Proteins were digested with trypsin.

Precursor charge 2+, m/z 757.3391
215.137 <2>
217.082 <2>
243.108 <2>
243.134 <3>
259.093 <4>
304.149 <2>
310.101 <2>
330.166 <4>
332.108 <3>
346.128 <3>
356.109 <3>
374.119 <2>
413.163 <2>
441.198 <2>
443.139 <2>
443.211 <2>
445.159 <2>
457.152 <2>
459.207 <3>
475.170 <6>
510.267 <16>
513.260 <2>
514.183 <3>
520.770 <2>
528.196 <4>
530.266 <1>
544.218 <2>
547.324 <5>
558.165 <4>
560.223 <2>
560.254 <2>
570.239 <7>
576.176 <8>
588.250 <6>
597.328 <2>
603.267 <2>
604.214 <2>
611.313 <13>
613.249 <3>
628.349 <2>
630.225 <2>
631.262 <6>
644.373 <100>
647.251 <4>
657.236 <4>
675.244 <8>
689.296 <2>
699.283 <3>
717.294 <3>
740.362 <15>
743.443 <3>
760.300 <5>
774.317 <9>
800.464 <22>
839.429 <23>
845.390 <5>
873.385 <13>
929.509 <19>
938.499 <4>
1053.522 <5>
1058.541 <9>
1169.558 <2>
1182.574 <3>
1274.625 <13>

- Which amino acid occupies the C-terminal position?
  The residue is histidine (H).

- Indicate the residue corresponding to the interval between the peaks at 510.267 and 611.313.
  It works out to 101.046, which fits threonine (T) (residue mass 101.048).

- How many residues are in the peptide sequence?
  A total of 14 residues.

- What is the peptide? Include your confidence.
  DSEEDVVETPAVSH (99%)

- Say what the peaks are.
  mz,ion
243.108,y2
330.166,int VET
332.108,b3
356.109,int EED-H2O
374.119,int EED
443.139,b4-H2O
443.211,int EDVV
510.267,y5
558.165,b5-H2O
576.176,b5
611.313,y6
647.251,a6
657.236,b6-H2O
675.244,b6
740.362,y7
774.317,b7
839.429,y8
938.499,y9
1053.522,y10
1182.574,y11

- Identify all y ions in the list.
  y2, y5, y6, y7, y8, y9, y10 and y11.

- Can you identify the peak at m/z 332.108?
  m/z 332.108 is labelled b3, which refers to the first 3 residues (DSE), charge 1+.

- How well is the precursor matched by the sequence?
  Taking 757.3363 as the calculated m/z, the error equals +3.7 ppm.

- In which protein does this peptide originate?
  Lipoamide acyltransferase component of branched-chain alpha-keto acid dehydrogenase complex, mitochondrial (DBT, P11182), residues 145 to 158.